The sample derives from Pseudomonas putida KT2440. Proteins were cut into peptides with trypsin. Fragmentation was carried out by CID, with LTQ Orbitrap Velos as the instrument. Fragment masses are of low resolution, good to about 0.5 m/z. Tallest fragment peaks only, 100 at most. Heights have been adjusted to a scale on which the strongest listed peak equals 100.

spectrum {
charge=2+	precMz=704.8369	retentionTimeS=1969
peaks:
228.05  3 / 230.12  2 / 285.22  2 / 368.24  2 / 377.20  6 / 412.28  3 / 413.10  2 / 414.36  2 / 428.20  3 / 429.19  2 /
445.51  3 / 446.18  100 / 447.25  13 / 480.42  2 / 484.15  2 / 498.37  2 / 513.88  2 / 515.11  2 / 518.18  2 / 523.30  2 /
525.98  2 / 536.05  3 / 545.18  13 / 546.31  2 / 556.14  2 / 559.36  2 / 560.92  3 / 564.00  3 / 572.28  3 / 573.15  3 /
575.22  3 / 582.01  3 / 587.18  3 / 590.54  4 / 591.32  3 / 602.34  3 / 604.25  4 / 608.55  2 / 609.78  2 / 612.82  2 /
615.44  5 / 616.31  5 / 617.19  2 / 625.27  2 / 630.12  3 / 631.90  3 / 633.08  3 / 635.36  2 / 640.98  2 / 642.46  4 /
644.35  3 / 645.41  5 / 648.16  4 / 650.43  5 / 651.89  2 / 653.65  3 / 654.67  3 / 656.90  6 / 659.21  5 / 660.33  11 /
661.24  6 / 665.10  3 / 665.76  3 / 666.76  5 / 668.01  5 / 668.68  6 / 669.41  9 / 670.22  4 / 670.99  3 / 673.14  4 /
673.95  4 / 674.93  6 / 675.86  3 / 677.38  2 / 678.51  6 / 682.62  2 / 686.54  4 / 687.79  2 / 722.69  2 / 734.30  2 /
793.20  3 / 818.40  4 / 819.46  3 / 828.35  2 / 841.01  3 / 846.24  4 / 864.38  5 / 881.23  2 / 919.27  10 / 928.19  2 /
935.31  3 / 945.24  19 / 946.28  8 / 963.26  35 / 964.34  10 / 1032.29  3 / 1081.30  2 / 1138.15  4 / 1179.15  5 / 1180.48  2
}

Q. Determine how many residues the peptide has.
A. It contains 13 residues.

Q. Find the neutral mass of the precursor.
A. Taking the proton mass 1.00728 off the m/z and then multiplying by 2 gives 1407.659 Da.

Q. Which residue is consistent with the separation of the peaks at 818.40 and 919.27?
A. Taking the difference yields 100.87, in agreement with threonine (T), residue mass 101.05.

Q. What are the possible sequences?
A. TQM(ox)LTDSAVPSSR
Assignment confidence: almost certain, 99%
Could also be: none

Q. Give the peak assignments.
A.
m/z 230.12: b2
m/z 377.20: b3
m/z 446.18: y4
m/z 447.25: y4 M+1
m/z 545.18: y5
m/z 546.31: y5 M+1
m/z 793.20: b7
m/z 818.40: y8
m/z 846.24: b8-H2O
m/z 864.38: b8
m/z 919.27: y9
m/z 945.24: b9-H2O
m/z 963.26: b9
m/z 964.34: b9 M+1